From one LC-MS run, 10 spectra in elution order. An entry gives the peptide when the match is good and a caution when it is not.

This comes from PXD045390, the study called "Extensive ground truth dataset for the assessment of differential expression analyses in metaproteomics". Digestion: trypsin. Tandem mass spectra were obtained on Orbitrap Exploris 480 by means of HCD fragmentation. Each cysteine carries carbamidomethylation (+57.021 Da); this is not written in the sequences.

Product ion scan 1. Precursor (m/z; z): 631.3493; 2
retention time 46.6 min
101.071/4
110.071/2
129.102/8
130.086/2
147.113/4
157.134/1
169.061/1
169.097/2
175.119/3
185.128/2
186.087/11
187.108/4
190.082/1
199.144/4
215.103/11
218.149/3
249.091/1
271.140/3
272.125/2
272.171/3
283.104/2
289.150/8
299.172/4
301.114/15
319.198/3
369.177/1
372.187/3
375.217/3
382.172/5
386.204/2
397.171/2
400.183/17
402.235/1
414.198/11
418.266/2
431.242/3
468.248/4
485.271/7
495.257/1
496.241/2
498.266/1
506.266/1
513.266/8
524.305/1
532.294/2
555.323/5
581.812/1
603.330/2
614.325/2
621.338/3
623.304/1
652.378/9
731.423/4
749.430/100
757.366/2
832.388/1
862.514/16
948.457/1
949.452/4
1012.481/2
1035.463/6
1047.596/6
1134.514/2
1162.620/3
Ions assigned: 147.113 y1 +K; 218.149 y2 +A; 319.198 y3 +T; 418.266 y4 +V; 555.323 y5 +H; 652.378 y6 +P; 749.430 y7 +P; 375.217 y7^2+; 862.514 y8 +L; 1047.596 y10 +GQ; 524.305 y10^2+; 1162.620 y11 +D; 581.812 y11^2+; 215.103 b2 +VD; 272.125 b3 +G; 400.183 b4 +Q; 513.266 b5 +L; 129.102 y1-H2O; 130.086 y1-NH3; 731.423 y7-H2O; 382.172 b4-H2O; 495.257 b5-H2O; 496.241 b5-NH3; 187.108 a2; 372.187 a4; 485.271 a5; 186.087 internal GQ; 299.172 internal GQL; 301.114 internal DGQ; 414.198 internal DGQL; 431.242 internal PPHV; 101.071 imm(Q); 110.071 imm(H)
Candidate sequences:
1) VDGQLPPHVTAK, probability 0.99
Intensity explained: 79% | Bond coverage: 11 of 11 | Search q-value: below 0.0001 | Source protein: 3-isopropylmalate dehydratase large subunit (leuC, Q1MAJ9)

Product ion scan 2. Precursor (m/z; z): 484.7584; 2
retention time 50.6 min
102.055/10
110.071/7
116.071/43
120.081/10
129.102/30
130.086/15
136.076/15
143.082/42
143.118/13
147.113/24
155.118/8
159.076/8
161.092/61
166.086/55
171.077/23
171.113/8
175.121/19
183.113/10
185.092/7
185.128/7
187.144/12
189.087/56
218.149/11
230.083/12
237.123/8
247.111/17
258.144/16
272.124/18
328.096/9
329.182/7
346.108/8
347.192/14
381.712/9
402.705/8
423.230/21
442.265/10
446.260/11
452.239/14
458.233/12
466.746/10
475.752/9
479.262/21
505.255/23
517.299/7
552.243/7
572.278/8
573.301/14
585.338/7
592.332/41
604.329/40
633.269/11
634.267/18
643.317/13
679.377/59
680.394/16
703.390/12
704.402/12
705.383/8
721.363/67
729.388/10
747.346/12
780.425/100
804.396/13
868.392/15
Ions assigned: 147.113 y1 +K; 218.149 y2 +A; 479.262 y4 +NF; 679.377 y6 +SI; 780.425 y7 +T; 189.087 b2 +ST; 129.102 y1-H2O; 130.086 y1-NH3; 381.712 y7-H2O^2+; 171.077 b2-H2O; 272.124 b3-H2O; 804.396 b8-H2O; 161.092 a2; 475.752 precursor-H2O^2+; 120.081 imm(F)
Candidate sequences:
1) STTSINFAK, probability 0.99
Intensity explained: 37% | Bond coverage: 5 of 8 | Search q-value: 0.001
Another precursor seems to contribute: M(ox)NKNELVSAVAEK (3+, m/z 483.59): 347.192 y3; 446.260 y4; 517.299 y5; 604.329 y6; 633.269 b5

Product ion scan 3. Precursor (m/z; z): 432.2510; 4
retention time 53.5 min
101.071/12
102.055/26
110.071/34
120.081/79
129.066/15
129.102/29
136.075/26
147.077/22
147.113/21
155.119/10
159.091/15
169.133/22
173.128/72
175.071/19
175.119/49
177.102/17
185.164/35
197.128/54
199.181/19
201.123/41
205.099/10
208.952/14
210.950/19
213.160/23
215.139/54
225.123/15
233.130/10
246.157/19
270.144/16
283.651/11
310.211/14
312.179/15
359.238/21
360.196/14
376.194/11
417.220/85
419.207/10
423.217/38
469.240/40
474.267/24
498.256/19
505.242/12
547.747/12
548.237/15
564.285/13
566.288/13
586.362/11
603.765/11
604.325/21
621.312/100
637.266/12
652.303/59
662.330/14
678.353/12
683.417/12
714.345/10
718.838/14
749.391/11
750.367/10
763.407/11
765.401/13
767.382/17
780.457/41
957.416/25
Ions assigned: 147.113 y1 +K; 586.362 y5; 683.417 y6 +P; 780.457 y7 +P; 469.240 b4; 566.288 b5 +P; 283.651 b5^2+; 129.102 y1-H2O; 120.081 b2-H2O^2+; 101.071 imm(Q)
Candidate sequences:
1) KQPDPAPVIPPPVDKK, probability 0.90
Intensity explained: 17% | Bond coverage: 6 of 15 | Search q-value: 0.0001

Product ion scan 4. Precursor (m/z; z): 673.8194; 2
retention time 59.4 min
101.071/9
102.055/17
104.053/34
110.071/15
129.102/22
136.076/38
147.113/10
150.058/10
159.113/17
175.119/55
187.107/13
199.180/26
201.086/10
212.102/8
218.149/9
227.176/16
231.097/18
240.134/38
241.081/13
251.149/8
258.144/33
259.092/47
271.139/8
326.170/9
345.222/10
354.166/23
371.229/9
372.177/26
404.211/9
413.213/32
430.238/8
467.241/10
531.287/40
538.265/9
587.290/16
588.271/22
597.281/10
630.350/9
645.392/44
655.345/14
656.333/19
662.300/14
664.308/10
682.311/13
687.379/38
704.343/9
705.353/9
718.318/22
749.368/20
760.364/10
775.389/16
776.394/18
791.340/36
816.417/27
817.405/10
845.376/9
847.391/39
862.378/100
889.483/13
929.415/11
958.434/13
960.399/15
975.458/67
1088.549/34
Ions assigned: 147.113 y1 +K; 218.149 y2 +A; 404.211 y4 +GE; 662.300 y6 +EE; 791.340 y7 +E; 862.378 y8 +A; 975.458 y9 +L; 1088.549 y10 +L; 259.092 b2 +EE; 372.177 b3 +L; 129.102 y1-H2O; 958.434 y9-NH3; 241.081 b2-H2O; 354.166 b3-H2O; 467.241 b4-H2O; 102.055 a1; 231.097 a2
Candidate sequences:
1) EELLAEEEGEAK, probability 0.99
Intensity explained: 35% | Bond coverage: 8 of 11 | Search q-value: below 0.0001
Another precursor seems to contribute: HIDTASGYDNEEGVGEGIR (3+, m/z 673.64): 175.119 y1; 251.149 b2; 345.222 y3; 531.287 y5; 538.265 b5; 682.311 b7; 687.379 y7; 816.417 y8; 845.376 b8; 960.399 b9

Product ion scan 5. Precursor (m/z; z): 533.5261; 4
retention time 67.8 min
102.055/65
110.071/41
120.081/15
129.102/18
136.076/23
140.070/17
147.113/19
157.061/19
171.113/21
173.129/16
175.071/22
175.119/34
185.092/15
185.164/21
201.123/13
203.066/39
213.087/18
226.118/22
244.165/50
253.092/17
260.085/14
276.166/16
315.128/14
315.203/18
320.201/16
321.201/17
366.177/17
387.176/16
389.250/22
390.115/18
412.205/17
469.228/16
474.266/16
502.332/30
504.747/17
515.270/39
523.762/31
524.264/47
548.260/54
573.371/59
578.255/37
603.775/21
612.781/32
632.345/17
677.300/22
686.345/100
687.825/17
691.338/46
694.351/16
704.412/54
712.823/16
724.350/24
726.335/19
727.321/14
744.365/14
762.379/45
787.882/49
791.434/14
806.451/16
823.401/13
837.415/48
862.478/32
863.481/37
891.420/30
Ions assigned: 175.119 y1 +R; 687.825 y11^2+; 744.365 y12^2+ +L; 787.882 y13^2+ +S; 837.415 y14^2+ +V; 171.113 b2 +IG; 102.055 imm(E); 110.071 imm(H)
Candidate sequences:
1) IGSSIVSLTCLKDHEQTSR, probability 0.90
Intensity explained: 17% | Bond coverage: 6 of 18 | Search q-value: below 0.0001
Another precursor seems to contribute: SDGTMALITR (2+, m/z 532.77): 203.066 b2; 260.085 b3; 276.166 y2; 389.250 y3; 502.332 y4; 573.371 y5; 704.412 y6; 862.478 y8

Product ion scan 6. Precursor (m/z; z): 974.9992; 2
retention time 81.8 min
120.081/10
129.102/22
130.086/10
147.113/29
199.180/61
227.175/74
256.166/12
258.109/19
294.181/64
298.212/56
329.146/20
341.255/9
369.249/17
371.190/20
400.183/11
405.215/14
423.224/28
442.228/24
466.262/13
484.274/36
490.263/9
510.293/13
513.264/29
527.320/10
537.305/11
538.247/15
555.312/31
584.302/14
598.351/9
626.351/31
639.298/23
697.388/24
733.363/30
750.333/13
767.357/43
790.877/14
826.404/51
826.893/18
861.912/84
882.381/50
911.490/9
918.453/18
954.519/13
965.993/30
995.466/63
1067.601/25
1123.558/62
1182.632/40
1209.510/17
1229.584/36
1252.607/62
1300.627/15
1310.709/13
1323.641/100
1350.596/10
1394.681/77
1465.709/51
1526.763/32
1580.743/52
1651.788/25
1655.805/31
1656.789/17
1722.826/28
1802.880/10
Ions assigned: 147.113 y1 +K; 294.181 y2 +F; 423.224 y3 +E; 538.247 y4 +D; 639.298 y5 +T; 767.357 y6 +Q; 882.381 y7 +D; 995.466 y8 +L; 1123.558 y9 +K; 1252.607 y10 +E; 1323.641 y11 +A; 1394.681 y12 +A; 1465.709 y13 +A; 733.363 y13^2+; 1580.743 y14 +D; 790.877 y14^2+; 1651.788 y15 +A; 826.404 y15^2+; 1722.826 y16 +A; 861.912 y16^2+; 918.453 y17^2+ +L; 227.175 b2 +LL; 298.212 b3 +A; 369.249 b4 +A; 484.274 b5 +D; 555.312 b6 +A; 626.351 b7 +A; 697.388 b8 +A; 954.519 b10 +EK; 1067.601 b11 +L; 1182.632 b12 +D; 1310.709 b13 +Q; 1526.763 b15 +TD; 1655.805 b16 +E; 1802.880 b17 +F; 129.102 y1-H2O; 130.086 y1-NH3; 405.215 y3-H2O; 750.333 y6-NH3; 466.262 b5-H2O; 537.305 b6-H2O; 199.180 a2; 341.255 a4; 527.320 a6; 598.351 a7; 965.993 precursor-H2O^2+; 256.166 internal LAA; 258.109 internal AAD; 329.146 internal AADA; 371.190 internal LAAD; 120.081 imm(F)
Candidate sequences:
1) LLAADAAAEKLDQTDEFK, probability 0.99
Intensity explained: 88% | Bond coverage: 17 of 17 | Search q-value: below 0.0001

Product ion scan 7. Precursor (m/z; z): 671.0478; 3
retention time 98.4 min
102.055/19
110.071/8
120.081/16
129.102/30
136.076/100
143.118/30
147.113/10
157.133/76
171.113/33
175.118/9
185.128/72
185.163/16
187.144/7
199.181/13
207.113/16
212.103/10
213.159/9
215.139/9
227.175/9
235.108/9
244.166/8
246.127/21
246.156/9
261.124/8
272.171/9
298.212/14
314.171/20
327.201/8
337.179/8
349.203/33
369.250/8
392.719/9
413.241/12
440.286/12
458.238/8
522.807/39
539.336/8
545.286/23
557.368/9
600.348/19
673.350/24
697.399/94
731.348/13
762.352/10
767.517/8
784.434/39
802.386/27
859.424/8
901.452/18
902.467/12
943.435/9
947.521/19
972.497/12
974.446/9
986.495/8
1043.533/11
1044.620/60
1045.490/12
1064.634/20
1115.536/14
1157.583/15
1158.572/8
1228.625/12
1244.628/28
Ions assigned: 175.118 y1 +R; 272.171 y2 +P; 600.348 y5 +SIQ; 697.399 y6 +P; 349.203 y6^2+; 784.434 y7 +S; 392.719 y7^2+; 1244.628 y11; 185.128 b2 +AL; 314.171 b3 +E; 413.241 b4 +V; 1064.634 b10; 157.133 a2; 185.163 internal VI-CO; 207.113 internal AY-CO; 213.159 internal VI; 235.108 internal AY; 102.055 imm(E); 136.076 imm(Y)
Candidate sequences:
1) ALEVIKLPEAYSPSIQPR, probability 0.50
2) AIEVIKLPEAYSPSIQPR, probability 0.50
I/L variants: identical fragment masses.
Another precursor seems to contribute: ALLAAVAADPLCR (2+, m/z 670.87): 298.212 b3; 369.250 b4; 440.286 b5; 545.286 y4; 731.348 y6; 802.386 y7; 901.452 y8; 972.497 y9; 1043.533 y10

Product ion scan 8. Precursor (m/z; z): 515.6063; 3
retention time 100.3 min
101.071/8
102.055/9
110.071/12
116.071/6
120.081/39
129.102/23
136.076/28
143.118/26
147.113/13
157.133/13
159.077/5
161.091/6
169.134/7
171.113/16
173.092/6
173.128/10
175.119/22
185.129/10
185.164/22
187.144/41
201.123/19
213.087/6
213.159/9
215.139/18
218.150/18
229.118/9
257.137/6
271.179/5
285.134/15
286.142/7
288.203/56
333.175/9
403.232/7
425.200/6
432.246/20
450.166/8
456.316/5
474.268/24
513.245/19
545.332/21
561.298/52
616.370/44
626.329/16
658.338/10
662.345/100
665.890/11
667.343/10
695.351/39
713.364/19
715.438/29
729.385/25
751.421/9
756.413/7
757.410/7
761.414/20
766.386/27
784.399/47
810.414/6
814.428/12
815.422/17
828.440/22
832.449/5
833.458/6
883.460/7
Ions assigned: 175.119 y1 +R; 288.203 y2 +L; 403.232 y3 +D; 474.268 y4 +A; 561.298 y5 +S; 662.345 y6 +T; 761.414 y7 +V; 832.449 y8 +A; 285.134 b2 +HF; 513.245 b4 +LD; 626.329 b5 +L; 713.364 b6 +S; 784.399 b7 +A; 883.460 b8 +V; 271.179 y2-NH3; 815.422 y8-NH3; 695.351 b6-H2O; 766.386 b7-H2O; 257.137 a2; 143.118 internal AV-CO; 159.077 internal SA; 171.113 internal AV; 173.128 internal LS-CO; 201.123 internal LS; 229.118 internal LD; 110.071 imm(H); 120.081 imm(F)
Candidate sequences:
1) HFLDLSAVTSADLR, probability 0.99
Intensity explained: 55% | Bond coverage: 11 of 13 | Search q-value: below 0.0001
Another precursor seems to contribute: AKTELDAVVALVDAK (3+, m/z 514.96): 147.113 y1; 218.150 y2; 333.175 y3; 432.246 y4; 545.332 y5; 616.370 y6; 658.338 b6; 715.438 y7; 828.440 b8

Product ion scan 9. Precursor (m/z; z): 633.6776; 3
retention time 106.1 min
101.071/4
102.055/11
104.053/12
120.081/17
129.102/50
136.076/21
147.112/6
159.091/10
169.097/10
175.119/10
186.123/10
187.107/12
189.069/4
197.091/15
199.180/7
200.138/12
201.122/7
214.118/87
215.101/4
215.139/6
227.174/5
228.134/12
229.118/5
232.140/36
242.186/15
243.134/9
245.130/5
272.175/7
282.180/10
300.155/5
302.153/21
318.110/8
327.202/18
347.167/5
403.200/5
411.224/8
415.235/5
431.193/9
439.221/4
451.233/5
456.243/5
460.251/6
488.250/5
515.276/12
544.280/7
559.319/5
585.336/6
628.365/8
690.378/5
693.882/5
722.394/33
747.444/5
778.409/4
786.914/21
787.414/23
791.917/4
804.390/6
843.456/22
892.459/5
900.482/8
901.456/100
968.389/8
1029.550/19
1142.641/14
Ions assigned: 175.119 y1 +R; 232.140 y2 +G; 347.167 y3 +D; 460.251 y4 +I; 559.319 y5 +V; 901.456 y8 +PNM; 451.233 y8^2+; 1029.550 y9 +K; 515.276 y9^2+; 1142.641 y10 +L; 628.365 y11^2+ +I; 693.882 y12^2+ +M; 722.394 y13^2+ +G; 786.914 y14^2+ +E; 843.456 y15^2+ +L; 900.482 y16^2+ +N; 214.118 b2 +VN; 327.202 b3 +L; 456.243 b4 +E; 778.409 y14-NH3^2+; 197.091 b2-NH3; 439.221 b4-NH3; 186.123 a2; 189.069 internal GM; 199.180 internal IL-CO; 200.138 internal NL-CO; 201.122 internal ID-CO; 215.139 internal LE-CO; 227.174 internal IL; 228.134 internal NL; 229.118 internal ID; 242.186 internal LK; 243.134 internal LE; 245.130 internal MI; 300.155 internal LEG; 302.153 internal GMI; 318.110 internal EGM; 415.235 internal GMIL; 431.193 internal LEGM; 102.055 imm(E); 104.053 imm(M); 787.414 y14^2+ isotope
Candidate sequences:
1) VNLEGMILKPNMVIDGR, probability 0.99
Intensity explained: 74% | Bond coverage: 14 of 16 | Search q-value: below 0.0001

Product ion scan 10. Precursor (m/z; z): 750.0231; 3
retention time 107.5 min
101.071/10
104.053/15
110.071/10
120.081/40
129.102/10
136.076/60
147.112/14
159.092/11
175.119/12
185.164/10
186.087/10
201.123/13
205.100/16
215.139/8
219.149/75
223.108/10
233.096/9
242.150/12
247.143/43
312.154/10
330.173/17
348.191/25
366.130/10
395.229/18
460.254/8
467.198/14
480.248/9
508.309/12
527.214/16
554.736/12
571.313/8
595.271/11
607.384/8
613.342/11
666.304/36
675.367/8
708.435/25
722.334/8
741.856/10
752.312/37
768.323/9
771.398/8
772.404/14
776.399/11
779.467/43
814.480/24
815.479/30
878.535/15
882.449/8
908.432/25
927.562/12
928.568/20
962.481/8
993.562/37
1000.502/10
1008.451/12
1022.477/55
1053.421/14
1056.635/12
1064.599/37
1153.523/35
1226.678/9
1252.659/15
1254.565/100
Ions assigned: 147.112 y1 +K; 395.229 y3 +FT; 508.309 y4 +L; 607.384 y5 +V; 708.435 y6 +T; 779.467 y7 +A; 878.535 y8 +V; 993.562 y9 +D; 1064.599 y10 +A; 1252.659 y12 +GM; 186.087 b2 +AN; 467.198 b5 +SGH; 752.312 b8 +PGM; 1053.421 b11 +PM(ox)G; 527.214 b11^2+; 129.102 y1-H2O; 104.053 imm(M); 110.071 imm(H); 120.081 imm(F)
Candidate sequences:
1) ANSGHPGMPM(ox)GMADVATVLFTK, probability 0.98
Intensity explained: 31% | Bond coverage: 14 of 21 | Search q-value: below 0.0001
Another precursor seems to contribute: FVTMNEIADDFAK (2+, m/z 750.86): 247.143 b2; 348.191 b3; 480.248 y4; 595.271 y5; 666.304 y6; 908.432 y8; 1022.477 y9; 1153.523 y10; 1254.565 y11